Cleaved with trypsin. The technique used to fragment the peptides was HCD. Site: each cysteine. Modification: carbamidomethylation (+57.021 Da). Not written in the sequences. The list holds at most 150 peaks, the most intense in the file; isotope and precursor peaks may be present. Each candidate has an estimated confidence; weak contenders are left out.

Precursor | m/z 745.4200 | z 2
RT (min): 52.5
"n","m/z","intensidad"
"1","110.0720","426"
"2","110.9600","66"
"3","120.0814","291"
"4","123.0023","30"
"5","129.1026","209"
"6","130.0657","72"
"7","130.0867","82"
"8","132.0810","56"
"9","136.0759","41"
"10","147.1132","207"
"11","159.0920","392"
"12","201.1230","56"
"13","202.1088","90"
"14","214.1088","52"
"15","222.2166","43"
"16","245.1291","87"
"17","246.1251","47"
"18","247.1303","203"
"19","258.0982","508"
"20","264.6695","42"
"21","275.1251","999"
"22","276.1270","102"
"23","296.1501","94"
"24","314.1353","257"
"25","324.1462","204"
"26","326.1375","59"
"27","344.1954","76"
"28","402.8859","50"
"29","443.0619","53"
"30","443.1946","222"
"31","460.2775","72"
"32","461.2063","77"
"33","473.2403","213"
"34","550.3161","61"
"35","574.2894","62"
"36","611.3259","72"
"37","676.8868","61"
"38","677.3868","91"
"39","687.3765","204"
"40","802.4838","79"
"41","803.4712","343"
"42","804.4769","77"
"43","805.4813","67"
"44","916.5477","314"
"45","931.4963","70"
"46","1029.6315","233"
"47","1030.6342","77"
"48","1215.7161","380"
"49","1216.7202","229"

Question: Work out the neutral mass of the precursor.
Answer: 1488.825 Da, from (m/z − 1.00728) × 2.

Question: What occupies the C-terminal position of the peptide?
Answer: Lysine (K)

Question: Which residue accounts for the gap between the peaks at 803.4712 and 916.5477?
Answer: Subtraction gives 113.0765, which matches the residue mass of leucine or isoleucine (L/I) (113.0841).

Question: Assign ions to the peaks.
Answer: y(1) +K at 147.1132, y(4) +Q[Deamidated]AL at 460.2775, y(7) +PFV at 803.4712, y(8) +L at 916.5477, y(9) +I at 1029.6315, y(10) +W at 1215.7161, y(11) 2+ +H at 676.8868, b(2) +HH at 275.1251, b(3) +W at 461.2063, b(4) +I at 574.2894, b(5) +L at 687.3765, b(7) +PF at 931.4963, y(1)-H2O at 129.1026, y(1)-NH3 at 130.0867, b(3)-H2O at 443.1946, a(2) at 247.1303, internal PF at 245.1291, internal HW-CO at 296.1501, internal HW at 324.1462, internal PFV at 344.1954, internal PFVQ[Deamidated] at 473.2403, internal HWIL at 550.3161, Imm-H at 110.0720, Imm-F at 120.0814, Imm-W at 159.0920, b(2) isotope at 276.1270, y(11) 2+ isotope at 677.3868, y(7) isotope at 804.4769, y(7) 2nd isotope at 805.4813, y(9) isotope at 1030.6342, y(10) isotope at 1216.7202

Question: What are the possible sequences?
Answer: HHWILPFVQ[Deamidated]ALK (secure)